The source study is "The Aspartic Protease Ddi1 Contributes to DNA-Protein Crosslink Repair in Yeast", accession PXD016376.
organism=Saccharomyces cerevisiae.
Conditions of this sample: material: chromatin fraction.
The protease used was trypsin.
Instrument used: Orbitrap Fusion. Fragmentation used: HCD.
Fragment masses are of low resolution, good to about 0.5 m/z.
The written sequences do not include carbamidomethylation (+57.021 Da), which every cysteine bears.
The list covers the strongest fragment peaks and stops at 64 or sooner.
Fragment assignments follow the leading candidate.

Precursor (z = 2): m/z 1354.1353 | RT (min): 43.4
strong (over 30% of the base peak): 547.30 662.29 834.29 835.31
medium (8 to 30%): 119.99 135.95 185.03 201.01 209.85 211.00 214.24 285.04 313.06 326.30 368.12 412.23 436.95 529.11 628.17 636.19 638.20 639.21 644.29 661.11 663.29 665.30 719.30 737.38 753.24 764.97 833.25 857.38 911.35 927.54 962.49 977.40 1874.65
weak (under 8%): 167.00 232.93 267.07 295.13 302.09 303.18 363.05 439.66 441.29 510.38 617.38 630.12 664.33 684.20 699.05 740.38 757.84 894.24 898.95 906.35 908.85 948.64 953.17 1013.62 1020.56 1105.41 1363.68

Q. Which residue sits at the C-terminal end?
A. R = arginine.

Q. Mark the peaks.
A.
- 185.03: y1
- 313.06: y2
- 412.23: y3
- 638.20: y5
- 737.38: y6
- 908.85: y15++
- 303.18: b2
- 547.30: b4
- 662.29: b5
- 719.30: b6
- 834.29: b7
- 167.00: y1-H2O
- 295.13: y2-H2O
- 285.04: b2-H2O
- 529.11: b4-H2O
- 644.29: b5-H2O
- 962.49: a9
- 135.95: immonium Y
- 639.21: y5 iso1
- 663.29: b5 iso1
- 835.31: b7 iso1

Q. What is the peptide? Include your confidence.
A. R(+10.01)K(+8.01)EDDGDGVAWDSEQYTVPEVQR(+10.01) - 0.99

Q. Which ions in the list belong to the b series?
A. b2, b4, b5, b6 and b7.

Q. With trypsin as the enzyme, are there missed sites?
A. There are none.

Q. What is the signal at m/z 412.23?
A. Peak m/z 412.23 -> y3: the last 3 residues (VQR), charge 1+.